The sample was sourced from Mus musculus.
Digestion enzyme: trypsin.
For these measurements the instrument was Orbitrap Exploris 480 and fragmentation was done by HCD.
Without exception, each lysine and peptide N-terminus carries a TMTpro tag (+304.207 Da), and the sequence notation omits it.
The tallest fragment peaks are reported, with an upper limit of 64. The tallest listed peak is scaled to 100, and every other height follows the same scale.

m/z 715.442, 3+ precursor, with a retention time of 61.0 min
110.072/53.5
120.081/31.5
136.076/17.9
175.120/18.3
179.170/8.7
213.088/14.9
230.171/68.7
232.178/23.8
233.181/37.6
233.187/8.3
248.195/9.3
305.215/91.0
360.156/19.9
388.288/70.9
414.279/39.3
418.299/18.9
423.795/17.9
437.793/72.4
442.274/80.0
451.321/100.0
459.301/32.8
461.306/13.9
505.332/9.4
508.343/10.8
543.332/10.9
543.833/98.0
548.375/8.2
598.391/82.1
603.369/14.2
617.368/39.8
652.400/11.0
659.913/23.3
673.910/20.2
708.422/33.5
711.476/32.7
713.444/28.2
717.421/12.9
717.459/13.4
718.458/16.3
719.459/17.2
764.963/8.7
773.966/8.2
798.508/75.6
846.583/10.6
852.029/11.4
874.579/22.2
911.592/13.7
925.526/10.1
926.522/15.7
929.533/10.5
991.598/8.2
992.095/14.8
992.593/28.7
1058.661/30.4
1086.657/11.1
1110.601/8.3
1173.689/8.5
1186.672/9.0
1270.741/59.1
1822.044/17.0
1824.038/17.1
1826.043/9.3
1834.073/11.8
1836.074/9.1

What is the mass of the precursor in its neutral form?
From (m/z − 1.00728) × 3 we get 2143.304 Da.

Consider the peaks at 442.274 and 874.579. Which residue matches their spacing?
They sit 432.305 apart, and that matches lysine (K) with a TMTpro tag (residue mass 432.302).

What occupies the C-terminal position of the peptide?
It is lysine (K).

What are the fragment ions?
y1 +K at 451.321; y2 +F at 598.391; y3 +L at 711.476; y4 +S at 798.508; y5 +I at 911.592; y6 +F at 1058.661; y7 +D at 1173.689; y8 +P at 1270.741; y9^2 +K at 852.029; b1 +H at 442.274; b2 +K at 874.579; b2^2 at 437.793; b4 +PD at 1086.657; b4^2 at 543.833; b5^2 +F at 617.368; b6^2 +I at 673.910; b7^2 +S at 717.421; b8^2 +L at 773.966; b7-H2O^2 at 708.422; b8-H2O^2 at 764.963; a1 at 414.279; a2 at 846.583; internal PD at 213.088; internal PDF at 360.156; H immonium at 110.072; F immonium at 120.081; whole tag at 305.215

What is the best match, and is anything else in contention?
1) HKPDFISLFK - secure

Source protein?
MKIAA0225 protein (Nup205, Q6ZQG1), residues 105 to 114.

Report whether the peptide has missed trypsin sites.
Missed cleavages: none.

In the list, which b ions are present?
b1, b2, b4, b5, b6, b7 and b8.